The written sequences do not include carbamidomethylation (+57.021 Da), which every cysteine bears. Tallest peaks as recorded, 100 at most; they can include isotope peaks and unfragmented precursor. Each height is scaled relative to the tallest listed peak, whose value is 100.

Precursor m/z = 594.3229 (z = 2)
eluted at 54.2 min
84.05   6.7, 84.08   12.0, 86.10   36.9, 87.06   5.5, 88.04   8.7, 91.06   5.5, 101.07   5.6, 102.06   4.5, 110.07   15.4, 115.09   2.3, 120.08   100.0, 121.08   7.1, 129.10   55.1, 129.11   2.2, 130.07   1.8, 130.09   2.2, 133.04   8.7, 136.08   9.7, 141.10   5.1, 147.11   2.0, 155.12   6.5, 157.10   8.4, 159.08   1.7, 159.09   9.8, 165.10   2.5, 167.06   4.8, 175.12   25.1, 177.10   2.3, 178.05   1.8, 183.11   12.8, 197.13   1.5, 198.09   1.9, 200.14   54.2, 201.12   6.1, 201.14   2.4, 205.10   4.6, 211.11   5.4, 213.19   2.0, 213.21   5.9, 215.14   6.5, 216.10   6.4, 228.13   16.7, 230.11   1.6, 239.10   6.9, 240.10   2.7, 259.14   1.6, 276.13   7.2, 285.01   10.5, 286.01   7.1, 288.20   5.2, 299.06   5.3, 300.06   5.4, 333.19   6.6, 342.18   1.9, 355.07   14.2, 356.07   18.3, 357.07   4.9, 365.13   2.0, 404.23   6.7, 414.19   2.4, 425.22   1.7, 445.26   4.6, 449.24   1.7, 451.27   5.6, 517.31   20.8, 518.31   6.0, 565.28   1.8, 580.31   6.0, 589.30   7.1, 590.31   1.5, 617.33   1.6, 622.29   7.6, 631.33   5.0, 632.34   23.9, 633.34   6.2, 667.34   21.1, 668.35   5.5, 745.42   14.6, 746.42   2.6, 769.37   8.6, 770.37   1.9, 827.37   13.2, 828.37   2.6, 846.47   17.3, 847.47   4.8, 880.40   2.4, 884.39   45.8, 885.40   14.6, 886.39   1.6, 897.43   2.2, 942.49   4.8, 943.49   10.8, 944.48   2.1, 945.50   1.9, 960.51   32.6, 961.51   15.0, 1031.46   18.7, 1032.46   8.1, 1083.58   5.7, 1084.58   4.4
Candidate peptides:
1. NLNTLDLAGTR (near certain)
Modified residues: none
Theoretical neutral mass: 1186.6306 Da
Mass error: +0.5 ppm
Intensity explained: 34%
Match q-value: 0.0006
Organism: Dreissena polymorpha
Order taken from the database: N1-L2, G9-T10
Peak annotations: imm(L/I) (86.10), a1+ (87.06), imm(D) (88.04), imm(R) (129.11), y1+ (175.12), a2+ (200.14), a2+ M+1 (201.14), b2-NH3+ (211.11), b2+ (228.13), internal-AGT (230.11), y3+ (333.19), b3+ (342.18), y4+ (404.23), b4-H2O+ (425.22), y5+ (517.31), y6+ (632.34), y6+ M+1 (633.34), y7+ (745.42), y7+ M+1 (746.42), y8+ (846.47), y8+ M+1 (847.47), y9-H2O+ (942.49), y9-NH3+ (943.49), y9-NH3+ M+1 (944.48), y9+ (960.51), y9+ M+1 (961.51)
Probable co-eluting peptide: GVFGCSEYIR [z=2] - b2+ (157.10), y2+ (288.20), y3+ (451.27), y4+ (580.31), y5+ (667.34), y6+ (827.37), y7+ (884.39), y8+ (1031.46)

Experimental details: The origin of the sample is Dreissena polymorpha. The protease here was trypsin. Data were collected on Q Exactive HF.